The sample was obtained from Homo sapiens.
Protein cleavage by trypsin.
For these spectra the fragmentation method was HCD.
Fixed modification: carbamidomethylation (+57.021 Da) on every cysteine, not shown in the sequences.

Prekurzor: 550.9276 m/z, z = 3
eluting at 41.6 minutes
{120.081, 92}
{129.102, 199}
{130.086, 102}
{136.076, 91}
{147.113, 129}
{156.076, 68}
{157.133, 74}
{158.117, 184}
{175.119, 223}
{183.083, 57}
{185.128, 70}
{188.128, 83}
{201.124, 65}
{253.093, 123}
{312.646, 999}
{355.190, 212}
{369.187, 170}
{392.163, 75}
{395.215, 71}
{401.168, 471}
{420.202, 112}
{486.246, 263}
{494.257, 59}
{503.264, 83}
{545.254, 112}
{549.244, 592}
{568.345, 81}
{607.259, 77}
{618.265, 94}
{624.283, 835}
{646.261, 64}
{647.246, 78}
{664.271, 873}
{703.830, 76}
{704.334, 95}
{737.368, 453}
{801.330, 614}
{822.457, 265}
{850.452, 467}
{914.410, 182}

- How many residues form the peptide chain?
  Peptide length = 13 residues.

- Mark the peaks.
  y1 = 175.119, y3 = 420.202, y4 = 549.244, y5 = 664.271, y6 = 801.330, y6 2+ = 401.168, y7 = 914.410, b3 = 395.215, b5 = 624.283, b5 2+ = 312.646, b6 = 737.368, b6 2+ = 369.187, b7 = 850.452, b8 2+ = 494.257, y5-H2O = 646.261, y5-NH3 = 647.246, y6-H2O 2+ = 392.163, b5-NH3 = 607.259, a7 = 822.457, parent-NH3 3+ = 545.254, internal-HN(+0.98) = 253.093

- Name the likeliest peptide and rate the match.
    RTHNDIIHN(+0.98)ENMR, almost certain